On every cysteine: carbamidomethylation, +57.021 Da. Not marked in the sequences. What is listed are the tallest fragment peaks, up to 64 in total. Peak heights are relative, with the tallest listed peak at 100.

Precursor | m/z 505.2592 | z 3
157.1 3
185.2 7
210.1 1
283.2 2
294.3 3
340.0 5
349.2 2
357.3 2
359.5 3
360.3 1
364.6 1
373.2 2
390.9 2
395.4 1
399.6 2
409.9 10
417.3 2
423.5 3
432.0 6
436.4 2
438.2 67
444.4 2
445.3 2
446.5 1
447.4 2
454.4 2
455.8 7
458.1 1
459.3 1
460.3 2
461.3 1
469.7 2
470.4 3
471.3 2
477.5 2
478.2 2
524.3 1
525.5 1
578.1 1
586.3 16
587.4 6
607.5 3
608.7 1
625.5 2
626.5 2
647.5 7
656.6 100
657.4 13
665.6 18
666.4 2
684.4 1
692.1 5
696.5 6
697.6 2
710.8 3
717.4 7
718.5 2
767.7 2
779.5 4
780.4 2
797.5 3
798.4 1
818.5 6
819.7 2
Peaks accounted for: 656.6 y(11)-H2O++; 665.6 y(11)++; 586.3 y(4); 409.9 y(6)++; 455.8 b(9)-H2O++; 717.4 y(5); 185.2 b(2); 587.4 y(4) iso1; 818.5 y(6); 696.5 b(7); 779.5 b(8)-H2O; 294.3 y(2); 423.5 y(3); 797.5 b(8); 697.6 b(7) iso1; 718.5 y(5) iso1; 625.5 b(6); 819.7 y(6) iso1; 780.4 b(8)-H2O iso1; 798.4 b(8) iso1
Interpretation: IAPLETATMYEFK
ID confidence: 99%
Runners-up: none in contention
Mods: none; Molecular formula: C70H108N14O21S; Protein: Interference hedgehog (ihog, Q9VM64); Position in protein: 641-653

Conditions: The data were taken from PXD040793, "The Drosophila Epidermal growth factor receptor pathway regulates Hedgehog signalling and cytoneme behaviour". Organism: Drosophila melanogaster. The sample: material: whole larvae; genotype: act-Gal4, Gal80ts > UAS-Ihog-RFP; treatment: RFP-Trap pull-down of Ihog-RFP; time: 18 h transgene expression; extract: RFP-Trap immunoprecipitate. The enzyme used for digestion was trypsin. How were the spectra acquired? On LTQ Orbitrap Velos, using CID. Low-resolution MS/MS; allow 0.5 m/z on fragment masses.